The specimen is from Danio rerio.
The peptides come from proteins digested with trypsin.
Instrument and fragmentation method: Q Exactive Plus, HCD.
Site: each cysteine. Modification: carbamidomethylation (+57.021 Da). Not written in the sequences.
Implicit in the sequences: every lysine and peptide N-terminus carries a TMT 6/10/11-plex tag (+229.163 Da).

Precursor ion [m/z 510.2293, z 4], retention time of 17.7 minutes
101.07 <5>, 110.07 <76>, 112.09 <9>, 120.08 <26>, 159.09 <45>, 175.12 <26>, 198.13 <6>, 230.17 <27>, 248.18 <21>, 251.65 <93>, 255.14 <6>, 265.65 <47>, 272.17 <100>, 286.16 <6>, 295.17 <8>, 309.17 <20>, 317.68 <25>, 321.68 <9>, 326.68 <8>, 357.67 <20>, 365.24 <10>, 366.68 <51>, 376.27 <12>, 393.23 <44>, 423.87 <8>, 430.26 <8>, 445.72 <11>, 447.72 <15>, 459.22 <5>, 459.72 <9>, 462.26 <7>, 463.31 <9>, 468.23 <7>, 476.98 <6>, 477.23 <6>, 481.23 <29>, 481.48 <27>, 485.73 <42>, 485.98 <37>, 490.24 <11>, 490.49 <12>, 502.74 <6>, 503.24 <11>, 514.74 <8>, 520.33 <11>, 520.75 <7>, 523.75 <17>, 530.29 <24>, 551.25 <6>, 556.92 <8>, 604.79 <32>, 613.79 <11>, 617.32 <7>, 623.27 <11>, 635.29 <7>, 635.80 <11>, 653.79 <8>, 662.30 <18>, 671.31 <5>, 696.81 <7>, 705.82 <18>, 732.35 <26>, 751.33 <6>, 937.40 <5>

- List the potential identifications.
  YHSDWQMEHRS(ph)PR
How sure: 99%

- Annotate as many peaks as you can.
  * 175.12 = y1
* 272.17 = y2
* 393.23 = b1
* 530.29 = b2
* 265.65 = b2^2+
* 617.32 = b3
* 309.17 = b3^2+
* 732.35 = b4
* 366.68 = b4^2+
* 459.72 = b5^2+
* 523.75 = b6^2+
* 653.79 = b8^2+
* 255.14 = y2-NH3
* 317.68 = y5-H3PO4^2+
* 447.72 = y7-H3PO4^2+
* 604.79 = y9-H3PO4^2+
* 662.30 = y10-H3PO4^2+
* 705.82 = y11-H3PO4^2+
* 357.67 = b4-H2O^2+
* 514.74 = b6-H2O^2+
* 365.24 = a1
* 485.73 = prec-H3PO4^4+
* 101.07 = immonium Q
* 110.07 = immonium H
* 112.09 = immonium R-NH3
* 159.09 = immonium W
* 230.17 = cleaved tag
* 485.98 = prec-H3PO4^4+ M+1